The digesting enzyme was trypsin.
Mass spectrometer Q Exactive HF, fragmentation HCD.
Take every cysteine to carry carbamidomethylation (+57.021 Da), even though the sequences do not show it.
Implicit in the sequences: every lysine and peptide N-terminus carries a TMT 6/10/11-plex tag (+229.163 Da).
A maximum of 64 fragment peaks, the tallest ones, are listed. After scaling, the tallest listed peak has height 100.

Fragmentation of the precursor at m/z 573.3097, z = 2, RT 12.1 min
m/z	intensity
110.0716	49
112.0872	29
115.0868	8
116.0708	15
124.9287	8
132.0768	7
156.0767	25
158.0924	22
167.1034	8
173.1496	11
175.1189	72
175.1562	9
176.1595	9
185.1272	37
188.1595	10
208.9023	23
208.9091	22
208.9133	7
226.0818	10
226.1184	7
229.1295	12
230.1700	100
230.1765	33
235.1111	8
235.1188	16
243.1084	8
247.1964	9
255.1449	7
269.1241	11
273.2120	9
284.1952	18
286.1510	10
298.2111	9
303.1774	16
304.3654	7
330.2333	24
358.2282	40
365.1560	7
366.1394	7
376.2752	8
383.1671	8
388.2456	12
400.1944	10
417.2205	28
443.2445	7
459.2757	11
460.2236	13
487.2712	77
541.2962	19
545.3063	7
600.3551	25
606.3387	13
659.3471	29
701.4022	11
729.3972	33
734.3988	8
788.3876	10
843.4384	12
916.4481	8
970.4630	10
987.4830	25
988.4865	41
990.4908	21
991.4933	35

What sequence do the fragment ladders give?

Precursor at m/z 573.3097 and 2+, hence neutral mass 1144.605 Da.

Stepping through the y ions from the C-terminus, beginning from water plus a proton (19.018):
y1 175.1189: +156.1011 = R
y2 303.1774: +128.0585 = Q
y3 417.2205: +114.0431 = N
y5 659.3471: +242.1266 = perhaps E + L/I (order unknown)
y6 788.3876: +129.0405 = E
Last y ion to whole peptide (MH+): 357.22 = Q with the terminal +229.16

b series | from N-terminus | start H+ (1.007):
b1 358.2282: +357.2209 = Q with the terminal +229.16
b2 487.2712: +129.0430 = E
b3 600.3551: +113.0839 = L/I
b4 729.3972: +129.0421 = E
b5 843.4384: +114.0412 = N
Last b ion to MH+ minus water: 284.16 = perhaps Q + R (order unknown)

Sequence matched: QELENQR (theoretical mass 1144.604 Da). The ladders do not distinguish L from I.

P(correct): 99%
Marked peaks: intact tag = 230.1700, b2 = 487.2712, y1 = 175.1189, b1 = 358.2282, b4 = 729.3972, Imm-R-NH3 = 112.0872, y5 = 659.3471, y3 = 417.2205, b3 = 600.3551, a1 = 330.2333, y1-NH3 = 158.0924, y2 = 303.1774, b5 = 843.4384, a2 = 459.2757, a4 = 701.4022, y3-NH3 = 400.1944, y2-NH3 = 286.1510, y6 = 788.3876